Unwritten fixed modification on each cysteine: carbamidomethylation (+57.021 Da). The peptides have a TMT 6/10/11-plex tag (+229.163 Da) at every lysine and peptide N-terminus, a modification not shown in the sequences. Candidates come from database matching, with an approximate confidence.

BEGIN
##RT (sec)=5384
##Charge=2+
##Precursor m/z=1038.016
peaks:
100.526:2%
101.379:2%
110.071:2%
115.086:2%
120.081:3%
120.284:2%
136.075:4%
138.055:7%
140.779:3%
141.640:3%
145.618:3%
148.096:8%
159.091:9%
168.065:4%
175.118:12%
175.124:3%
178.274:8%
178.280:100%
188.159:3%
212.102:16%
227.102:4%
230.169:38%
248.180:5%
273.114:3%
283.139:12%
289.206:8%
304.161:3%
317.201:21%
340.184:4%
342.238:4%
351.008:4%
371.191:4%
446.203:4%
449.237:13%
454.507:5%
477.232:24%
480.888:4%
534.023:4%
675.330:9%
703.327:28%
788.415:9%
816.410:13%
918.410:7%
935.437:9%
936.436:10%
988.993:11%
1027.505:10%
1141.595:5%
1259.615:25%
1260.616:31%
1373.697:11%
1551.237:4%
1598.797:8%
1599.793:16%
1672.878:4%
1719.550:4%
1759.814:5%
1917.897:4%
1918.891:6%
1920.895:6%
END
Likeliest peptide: SCPELPNIPNAYWER
Est. probability: 0.99
Formula: C90[13C]4H140N23[15N]O27S | Theoretical neutral mass: 2074.0145 Da | Cleavages seen: 8 of 14 | Observed mass: 2074.017 Da | Cleavage: one end was not made by the enzyme | Stretches of unproven order: P3-E4, P6-N7, P9-W13
Peak labels:
230.169	intact tag
1260.616	y10 isotope
703.327	b4
1259.615	y10
477.232	b2
317.201	b1
449.237	a2
816.410	b5
175.118	y1
283.139	int(PNA)
936.436	y7 isotope
1027.505	b7
159.091	imm(W)
675.330	a4
935.437	y7
788.415	a5
289.206	a1
1598.797	y13
918.410	y7-NH3
340.184	int(PEL)
446.203	int(PNAY)
136.075	imm(Y)
304.161	y2

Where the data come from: The study's record names Canis lupus familiaris and Angiostrongylus vasorum. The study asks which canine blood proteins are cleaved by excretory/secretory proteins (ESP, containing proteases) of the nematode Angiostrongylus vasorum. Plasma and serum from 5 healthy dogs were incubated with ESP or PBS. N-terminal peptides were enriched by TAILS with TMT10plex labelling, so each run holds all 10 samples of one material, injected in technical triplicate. Conditions of this sample: material: plasma (citrate); health: healthy; tmt channels: Angiostrongylus vasorum ESP-treated and PBS control, 5 dogs each; extract: post-polymer N-terminal peptides (TAILS). Proteolytic enzyme: trypsin. Precursors were fragmented using HCD; instrument: Orbitrap Fusion Lumos.